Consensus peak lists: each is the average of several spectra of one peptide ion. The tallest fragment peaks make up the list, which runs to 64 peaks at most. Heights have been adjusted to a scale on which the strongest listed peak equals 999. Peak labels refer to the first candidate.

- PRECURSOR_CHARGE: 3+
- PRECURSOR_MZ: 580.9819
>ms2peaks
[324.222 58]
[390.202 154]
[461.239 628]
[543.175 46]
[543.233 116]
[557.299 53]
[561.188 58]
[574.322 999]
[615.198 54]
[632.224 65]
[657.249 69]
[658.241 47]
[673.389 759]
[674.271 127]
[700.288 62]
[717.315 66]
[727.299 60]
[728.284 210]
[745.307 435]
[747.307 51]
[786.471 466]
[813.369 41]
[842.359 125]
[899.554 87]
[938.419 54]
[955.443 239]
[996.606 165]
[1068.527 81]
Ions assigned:
| m/z | ion |
|---|---|
| 324.222 | PIL internal |
| 390.202 | y3 |
| 461.239 | y4 |
| 543.233 | b5 |
| 557.299 | y5-NH3 |
| 574.322 | y5 |
| 657.249 | b6-NH3 |
| 673.389 | y6 |
| 674.271 | b6 |
| 717.315 | a7 |
| 727.299 | b7-H2O |
| 728.284 | b7-NH3 |
| 745.307 | b7 |
| 786.471 | y7 |
| 842.359 | b8 |
| 899.554 | y8 |
| 938.419 | b9-NH3 |
| 955.443 | b9 |
| 996.606 | y9 |
| 1068.527 | b10 |
Suggested sequence: ALENDMAPILVIATNR
Conf.: 0.99
Lower-ranked matches: -
Modified residues: none
Formula: C75H129N21O24S
Theoretical neutral mass: 1739.9240 Da
Share of listed intensity explained: 92%

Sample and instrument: Sample: Zea mays. Peptides were fragmented with CID.